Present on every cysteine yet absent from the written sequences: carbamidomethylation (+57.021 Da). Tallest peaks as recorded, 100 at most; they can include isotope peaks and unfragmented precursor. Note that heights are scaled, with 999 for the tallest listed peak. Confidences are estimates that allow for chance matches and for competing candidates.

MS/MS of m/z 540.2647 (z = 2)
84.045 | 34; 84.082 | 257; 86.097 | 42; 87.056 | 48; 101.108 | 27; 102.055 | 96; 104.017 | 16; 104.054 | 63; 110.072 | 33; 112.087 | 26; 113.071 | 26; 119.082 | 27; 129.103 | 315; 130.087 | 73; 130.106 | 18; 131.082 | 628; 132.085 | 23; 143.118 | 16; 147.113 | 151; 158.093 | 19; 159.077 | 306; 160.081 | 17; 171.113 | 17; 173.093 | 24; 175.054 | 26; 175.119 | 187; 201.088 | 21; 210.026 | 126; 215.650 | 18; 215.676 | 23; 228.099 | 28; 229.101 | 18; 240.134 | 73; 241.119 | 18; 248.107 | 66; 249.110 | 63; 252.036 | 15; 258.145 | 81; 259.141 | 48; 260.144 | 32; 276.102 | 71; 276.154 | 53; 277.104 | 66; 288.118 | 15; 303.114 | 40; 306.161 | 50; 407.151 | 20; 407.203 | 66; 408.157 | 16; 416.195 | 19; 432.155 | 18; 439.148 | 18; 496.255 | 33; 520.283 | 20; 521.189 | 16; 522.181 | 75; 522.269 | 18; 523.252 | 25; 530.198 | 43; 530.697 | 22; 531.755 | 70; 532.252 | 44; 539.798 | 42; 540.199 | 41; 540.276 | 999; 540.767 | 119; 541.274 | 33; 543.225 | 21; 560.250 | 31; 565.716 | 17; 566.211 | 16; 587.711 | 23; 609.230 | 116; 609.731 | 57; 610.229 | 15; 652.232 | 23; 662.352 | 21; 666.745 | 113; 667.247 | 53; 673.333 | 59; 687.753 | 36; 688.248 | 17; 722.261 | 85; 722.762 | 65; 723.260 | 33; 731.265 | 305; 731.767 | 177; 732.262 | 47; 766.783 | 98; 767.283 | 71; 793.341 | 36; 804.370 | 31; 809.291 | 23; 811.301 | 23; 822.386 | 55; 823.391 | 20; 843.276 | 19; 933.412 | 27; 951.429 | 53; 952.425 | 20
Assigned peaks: y_1 +K 147.11, y_2 +E 276.15, y_3 +M 407.20, y_4 +I 520.28, y_6 +AA 662.35, y_7 +C 822.39, y_8 +E 951.43, b_2 +KE 258.15, b_5 +CAA 560.25, b_6 +I 673.33, b_7 +M 804.37, b_8 +E 933.41, y_1-H2O 129.10, y_1-NH3 130.09, b_2-H2O 240.13, b_2-NH3 241.12, b_5-NH3 543.23, a_1 101.11, a_5 532.25, prec-NH3²⁺ 531.76, int CAA 303.11, int CAAI 416.20, int ECAA 432.16, E-H2O immonium 84.05, K-NH3 immonium 84.08, L/I immonium 86.10, E immonium 102.06, M immonium 104.05, y_1-H2O M+1 130.11, y_7 M+1 823.39, y_8 M+1 952.43
Top hit: KECAAIMEK [0.99]
Molecular formula: C44H78N12O15S2
Monoisotopic mass: 1078.5151 Da
Share of listed intensity explained: 27%
Backbone bonds with an ion: 7 of 8

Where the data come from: Sample origin: Ectocarpus siliculosus. The digest was prepared with trypsin. Instrument and fragmentation method: Q Exactive HF-X, HCD.